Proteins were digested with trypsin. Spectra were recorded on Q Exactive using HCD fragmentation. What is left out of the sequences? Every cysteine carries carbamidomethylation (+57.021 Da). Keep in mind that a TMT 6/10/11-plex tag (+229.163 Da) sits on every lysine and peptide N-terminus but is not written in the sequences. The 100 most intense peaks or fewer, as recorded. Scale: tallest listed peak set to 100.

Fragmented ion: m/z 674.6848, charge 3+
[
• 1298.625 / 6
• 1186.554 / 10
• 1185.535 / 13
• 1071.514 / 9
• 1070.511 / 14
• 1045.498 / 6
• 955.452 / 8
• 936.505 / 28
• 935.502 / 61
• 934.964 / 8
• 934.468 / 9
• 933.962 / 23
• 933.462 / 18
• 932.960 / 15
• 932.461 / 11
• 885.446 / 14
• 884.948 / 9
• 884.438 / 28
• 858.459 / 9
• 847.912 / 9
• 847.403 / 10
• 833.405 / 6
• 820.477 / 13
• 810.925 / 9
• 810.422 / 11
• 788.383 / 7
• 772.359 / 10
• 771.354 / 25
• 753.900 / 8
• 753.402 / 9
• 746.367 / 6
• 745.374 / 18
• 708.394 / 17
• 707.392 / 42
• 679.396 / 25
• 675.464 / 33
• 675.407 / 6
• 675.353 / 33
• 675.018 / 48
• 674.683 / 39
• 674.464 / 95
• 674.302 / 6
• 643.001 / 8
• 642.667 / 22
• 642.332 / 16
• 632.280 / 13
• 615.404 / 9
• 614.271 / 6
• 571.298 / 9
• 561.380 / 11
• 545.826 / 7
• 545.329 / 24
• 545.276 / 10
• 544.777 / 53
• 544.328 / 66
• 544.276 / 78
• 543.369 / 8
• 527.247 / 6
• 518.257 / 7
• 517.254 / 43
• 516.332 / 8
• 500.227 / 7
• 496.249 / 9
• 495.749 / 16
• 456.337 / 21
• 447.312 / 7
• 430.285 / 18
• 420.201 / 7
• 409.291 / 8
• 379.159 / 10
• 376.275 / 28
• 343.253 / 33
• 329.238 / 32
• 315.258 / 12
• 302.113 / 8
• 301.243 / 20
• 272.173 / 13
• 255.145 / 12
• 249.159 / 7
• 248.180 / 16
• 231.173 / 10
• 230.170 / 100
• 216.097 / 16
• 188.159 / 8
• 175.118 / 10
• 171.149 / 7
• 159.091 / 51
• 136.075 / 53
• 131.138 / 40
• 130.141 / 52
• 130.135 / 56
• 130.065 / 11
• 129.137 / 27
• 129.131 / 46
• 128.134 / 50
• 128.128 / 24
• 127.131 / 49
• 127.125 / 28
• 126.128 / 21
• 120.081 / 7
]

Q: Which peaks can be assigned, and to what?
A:
y2	272.17
y4	517.25
y5	632.28
y6	788.38
y8++	544.28
y13++	847.40
b1	329.24
b2	430.29
b3	544.33
b4	707.39
b5	820.48
b6	935.50
b10++	753.40
b11++	810.42
y2-NH3	255.15
y4-NH3	500.23
y5-H2O	614.27
y6-NH3	771.35
y7-NH3	884.44
y8-NH3	1070.51
y9-NH3	1185.54
y10-NH3	1298.63
a1	301.24
a3	516.33
a4	679.40
precursor+++	674.68
internal TN	216.10
internal DW	302.11
internal TNY	379.16
internal DWIR	571.30
Imm-Y	136.08
Imm-W	159.09
whole tag	230.17
reporter ion	126.13
reporter ion	127.13
reporter ion	127.13
reporter ion	128.13
reporter ion	128.13
reporter ion	129.13
reporter ion	129.14
reporter ion	130.14
reporter ion	130.14
reporter ion	131.14
whole tag M+1	231.17
y4 M+1	518.26
y8++ M+1	544.78
y8++ M+2	545.28
b3 M+1	545.33
precursor+++ M+1	675.02
precursor+++ M+2	675.35
b4 M+1	708.39
b10++ M+1	753.90
y6-NH3 M+1	772.36
b11++ M+1	810.93
y13++ M+1	847.91
y7-NH3 M+1	885.45
b6 M+1	936.51
y8-NH3 M+1	1071.51

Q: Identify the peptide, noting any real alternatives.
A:
* VTNYLDWIRDNMRP [0.99]

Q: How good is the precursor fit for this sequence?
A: The theoretical m/z is 674.6858, which gives an error of -1.5 ppm.

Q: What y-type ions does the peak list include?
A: y2, y4, y5, y6, y8 and y13.